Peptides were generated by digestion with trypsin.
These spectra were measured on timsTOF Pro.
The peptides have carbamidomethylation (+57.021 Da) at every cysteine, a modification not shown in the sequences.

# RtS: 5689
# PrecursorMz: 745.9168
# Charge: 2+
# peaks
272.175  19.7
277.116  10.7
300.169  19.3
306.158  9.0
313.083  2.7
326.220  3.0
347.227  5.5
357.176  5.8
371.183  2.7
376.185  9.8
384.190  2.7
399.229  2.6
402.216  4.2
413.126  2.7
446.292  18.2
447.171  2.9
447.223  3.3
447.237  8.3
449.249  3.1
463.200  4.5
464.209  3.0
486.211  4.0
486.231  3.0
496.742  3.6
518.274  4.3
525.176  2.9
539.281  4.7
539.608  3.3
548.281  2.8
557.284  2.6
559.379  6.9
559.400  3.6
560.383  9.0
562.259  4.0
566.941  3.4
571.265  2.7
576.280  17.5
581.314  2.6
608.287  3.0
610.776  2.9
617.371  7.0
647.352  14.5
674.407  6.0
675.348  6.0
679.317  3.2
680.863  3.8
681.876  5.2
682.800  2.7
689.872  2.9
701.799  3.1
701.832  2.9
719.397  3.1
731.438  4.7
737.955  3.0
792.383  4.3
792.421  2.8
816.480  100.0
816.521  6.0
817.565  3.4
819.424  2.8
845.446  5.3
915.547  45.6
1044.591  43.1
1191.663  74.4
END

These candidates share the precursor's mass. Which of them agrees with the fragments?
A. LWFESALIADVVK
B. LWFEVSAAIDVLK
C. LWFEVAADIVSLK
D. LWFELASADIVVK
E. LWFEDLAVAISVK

Best fit: C

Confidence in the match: very strong
Identified fragments: 347.227 -> y3; 446.292 -> y4; 559.379 -> y5; 674.407 -> y6; 816.480 -> y8; 915.547 -> y9; 1044.591 -> y10; 1191.663 -> y11; 300.169 -> b2; 447.237 -> b3; 576.280 -> b4; 675.348 -> b5; 680.863 -> y12-NH3++; 272.175 -> a2; 548.281 -> a4; 647.352 -> a5; 277.116 -> int FE; 357.176 -> int VAAD; 376.185 -> int FEV; 447.223 -> int FEVA; 463.200 -> int WFE